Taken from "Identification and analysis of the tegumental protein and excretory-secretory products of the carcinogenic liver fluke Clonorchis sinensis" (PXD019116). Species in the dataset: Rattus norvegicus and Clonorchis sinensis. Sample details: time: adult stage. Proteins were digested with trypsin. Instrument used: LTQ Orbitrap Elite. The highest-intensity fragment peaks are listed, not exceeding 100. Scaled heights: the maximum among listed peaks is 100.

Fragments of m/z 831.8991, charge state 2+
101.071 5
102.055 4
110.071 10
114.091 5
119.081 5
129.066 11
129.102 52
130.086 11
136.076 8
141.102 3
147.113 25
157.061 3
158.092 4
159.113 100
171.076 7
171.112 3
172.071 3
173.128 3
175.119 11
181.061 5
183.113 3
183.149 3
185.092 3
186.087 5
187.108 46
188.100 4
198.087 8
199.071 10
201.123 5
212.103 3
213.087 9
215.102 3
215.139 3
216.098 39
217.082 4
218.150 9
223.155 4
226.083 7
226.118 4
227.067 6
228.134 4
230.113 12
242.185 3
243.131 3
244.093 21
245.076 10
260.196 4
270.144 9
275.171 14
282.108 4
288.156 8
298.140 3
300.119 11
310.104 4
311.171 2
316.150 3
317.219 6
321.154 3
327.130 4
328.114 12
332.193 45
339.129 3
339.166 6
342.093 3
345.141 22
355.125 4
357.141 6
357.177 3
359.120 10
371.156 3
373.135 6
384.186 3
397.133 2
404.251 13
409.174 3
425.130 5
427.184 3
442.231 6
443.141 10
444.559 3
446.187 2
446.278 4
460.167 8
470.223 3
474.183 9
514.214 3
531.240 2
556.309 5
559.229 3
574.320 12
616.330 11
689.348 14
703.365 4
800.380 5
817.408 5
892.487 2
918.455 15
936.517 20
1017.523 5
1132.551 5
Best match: SVTNEDVTQDELGGAK, 99%
PTMs: none | Chemical formula: C67H111N19O30 | Theoretical neutral mass: 1661.7744 Da | Explained intensity: 55% | Backbone bonds with an ion: 12 of 15 | Measured neutral mass: 1661.784 Da
Annotation:
159.113,a2+
129.102,y1-H2O+
187.108,b2+
332.193,y4+
147.113,y1+
345.141,TNE internal
918.455,y9+
275.171,y3+
689.348,y7+
574.320,y6+
130.086,y1-NH3+
359.120,NED internal
218.150,y2+
474.183,TQDE internal
270.144,b3-H2O+
460.167,TNED internal
288.156,b3+
373.135,QDE internal
101.071,imm(Q)
817.408,y8+
800.380,y8-NH3+
201.123,y2-NH3+
1132.551,y11+
1017.523,y10+
186.087,GGA internal
556.309,y6-H2O+
102.055,imm(E)
327.130,TNE-H2O internal
355.125,QDE-H2O internal
228.134,LGG internal
298.140,DVT-H2O internal
357.177,ELGG internal
316.150,DVT internal
514.214,b5-NH3+
384.186,b4-H2O+
531.240,b5+